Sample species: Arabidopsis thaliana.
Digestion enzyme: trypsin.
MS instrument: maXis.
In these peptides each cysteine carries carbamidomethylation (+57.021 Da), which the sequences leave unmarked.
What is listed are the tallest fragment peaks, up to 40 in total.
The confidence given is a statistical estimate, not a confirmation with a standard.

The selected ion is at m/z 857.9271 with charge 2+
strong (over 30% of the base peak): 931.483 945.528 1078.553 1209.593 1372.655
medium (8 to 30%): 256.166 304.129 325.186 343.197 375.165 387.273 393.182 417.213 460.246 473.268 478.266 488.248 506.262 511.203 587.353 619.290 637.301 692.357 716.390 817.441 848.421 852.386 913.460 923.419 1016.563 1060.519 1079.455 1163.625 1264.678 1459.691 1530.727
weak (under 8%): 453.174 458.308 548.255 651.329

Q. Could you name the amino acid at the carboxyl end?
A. R, that is, arginine.

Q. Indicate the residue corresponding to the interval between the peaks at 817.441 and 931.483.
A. A gap of 114.042 fits asparagine (N), residue mass 114.043.

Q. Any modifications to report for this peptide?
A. Modifications to report: none.

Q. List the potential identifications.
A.
#1 ALASYMFNTEEALVR, 99%

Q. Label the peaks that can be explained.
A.
b(3): 256.17
b(4)-H2O: 325.19
b(4): 343.20
y(3): 387.27
y(4): 458.31
a(5): 478.27
b(5)-H2O: 488.25
b(5): 506.26
y(5): 587.35
b(6)-H2O: 619.29
b(6): 637.30
y(6): 716.39
y(7): 817.44
y(8): 931.48
y(9): 1078.55
y(10): 1209.59
y(11): 1372.66
y(12): 1459.69
y(13): 1530.73

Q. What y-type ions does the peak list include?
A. y3, y4, y5, y6, y7, y8, y9, y10, y11, y12 and y13.

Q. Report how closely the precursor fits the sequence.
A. The theoretical value, m/z 857.9271, yields a relative error of 0.0 ppm.

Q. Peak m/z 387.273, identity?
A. For m/z 387.273, the assignment is y(3): the last 3 residues (LVR), charge 1+.